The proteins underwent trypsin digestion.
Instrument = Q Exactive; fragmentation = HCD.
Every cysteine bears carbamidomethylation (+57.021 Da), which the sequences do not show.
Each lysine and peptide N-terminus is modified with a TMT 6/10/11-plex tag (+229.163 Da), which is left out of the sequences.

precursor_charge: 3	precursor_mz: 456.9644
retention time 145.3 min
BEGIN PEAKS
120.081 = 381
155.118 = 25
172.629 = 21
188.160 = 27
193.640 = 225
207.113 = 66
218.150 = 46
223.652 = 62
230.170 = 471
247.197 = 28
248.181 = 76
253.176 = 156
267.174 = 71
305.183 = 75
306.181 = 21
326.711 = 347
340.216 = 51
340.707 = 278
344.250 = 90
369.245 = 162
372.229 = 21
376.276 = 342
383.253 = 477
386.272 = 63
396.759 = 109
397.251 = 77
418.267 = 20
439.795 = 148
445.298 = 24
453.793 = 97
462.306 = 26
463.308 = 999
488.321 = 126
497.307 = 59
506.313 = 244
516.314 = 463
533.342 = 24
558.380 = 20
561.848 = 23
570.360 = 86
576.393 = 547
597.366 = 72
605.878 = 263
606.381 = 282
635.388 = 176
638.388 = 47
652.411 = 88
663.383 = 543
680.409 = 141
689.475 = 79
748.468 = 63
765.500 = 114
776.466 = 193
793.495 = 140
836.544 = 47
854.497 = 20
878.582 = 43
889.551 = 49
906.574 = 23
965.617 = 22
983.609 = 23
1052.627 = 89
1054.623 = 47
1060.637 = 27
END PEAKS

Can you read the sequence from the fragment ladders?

The neutral mass calculated from the precursor m/z 456.9644 and charge 3+ is 1367.871 Da.

y ions read from the C-terminal end; the starting point is water plus a proton (19.018):
y1 376.276: +357.258 = K(+229.16)
y2 463.308: +87.032 = S
y3 576.393: +113.085 = L/I
y4 689.475: +113.082 = L/I
y5 836.544: +147.069 = F
y6 983.609: +147.065 = F
What remains between the final y ion and the whole peptide (MH+)? 385.27 = R with the terminal +229.16

b series | from N-terminus | start H+ (1.007):
b1 386.272: +385.265 = R with the terminal +229.16
b2 533.342: +147.070 = F
b3 680.409: +147.067 = F
b4 793.495: +113.086 = L/I
b5 906.574: +113.079 = L/I
Gap between the last b ion and the whole peptide (MH+, less water): 444.29 = tentatively K(+229.16) + S, order unknown

The match is the peptide RFFILSK. Its calculated mass is 1367.869 Da. Note that the steps do not separate L from I.

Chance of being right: 99%
Annotation: {"y2": 463.308, "y3": 576.393, "b3-NH3": 663.383, "intact tag": 230.170, "b2-NH3": 516.314, "imm F": 120.081, "y1": 376.276, "b3 2+": 340.707, "b1 2+": 193.640, "b4-NH3": 776.466, "b3": 680.409, "b4": 793.495, "a4": 765.500, "b5 2+": 453.793, "a3": 652.411, "y4": 689.475, "b4 2+": 397.251, "b2 2+": 267.174, "b1": 386.272, "b6 2+": 497.307, "b5-NH3": 889.551, "y5": 836.544, "a5": 878.582, "y2-H2O": 445.298, "b2": 533.342, "b5": 906.574, "y6": 983.609, "y3-H2O": 558.380}